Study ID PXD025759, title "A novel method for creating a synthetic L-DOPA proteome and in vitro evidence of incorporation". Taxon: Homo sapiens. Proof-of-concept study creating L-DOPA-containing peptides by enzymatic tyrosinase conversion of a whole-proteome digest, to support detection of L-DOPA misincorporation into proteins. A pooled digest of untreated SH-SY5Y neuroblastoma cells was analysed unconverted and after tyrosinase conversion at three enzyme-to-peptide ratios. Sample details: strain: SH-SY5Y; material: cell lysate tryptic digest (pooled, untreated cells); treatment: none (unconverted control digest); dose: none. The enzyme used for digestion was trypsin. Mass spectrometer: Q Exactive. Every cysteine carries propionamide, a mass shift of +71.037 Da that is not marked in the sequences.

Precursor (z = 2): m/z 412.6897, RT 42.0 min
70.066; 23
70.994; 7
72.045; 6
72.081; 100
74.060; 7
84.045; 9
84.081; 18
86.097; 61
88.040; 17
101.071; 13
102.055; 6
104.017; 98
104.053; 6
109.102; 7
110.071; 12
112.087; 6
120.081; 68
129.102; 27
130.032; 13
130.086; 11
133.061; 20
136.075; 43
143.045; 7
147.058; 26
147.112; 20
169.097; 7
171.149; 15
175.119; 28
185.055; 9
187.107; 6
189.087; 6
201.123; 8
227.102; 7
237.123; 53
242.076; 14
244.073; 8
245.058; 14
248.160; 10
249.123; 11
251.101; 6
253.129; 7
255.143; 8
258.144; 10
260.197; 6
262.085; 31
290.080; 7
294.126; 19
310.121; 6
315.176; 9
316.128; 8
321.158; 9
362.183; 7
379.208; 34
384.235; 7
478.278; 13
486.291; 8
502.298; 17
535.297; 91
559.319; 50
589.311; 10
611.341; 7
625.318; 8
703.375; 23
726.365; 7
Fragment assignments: 72.081 Imm-V; 535.297 y5; 120.081 Imm-F; 379.208 y3; 262.085 a2; 175.119 y1; 88.040 a1; 478.278 y4; 290.080 b2; 362.183 y3-NH3; 112.087 Imm-R-NH3
Shortlist:
- DCGVGFR, probable
PTMs: only the fixed ones | Elemental formula: C34H53N11O11S | Calculated monoisotopic mass: 823.3647 Da | Precursor error: +0.2 ppm | Share of listed intensity explained: 32% | Backbone bonds with an ion: 4 of 6 | Organism: Homo sapiens | Measured neutral mass: 823.365 Da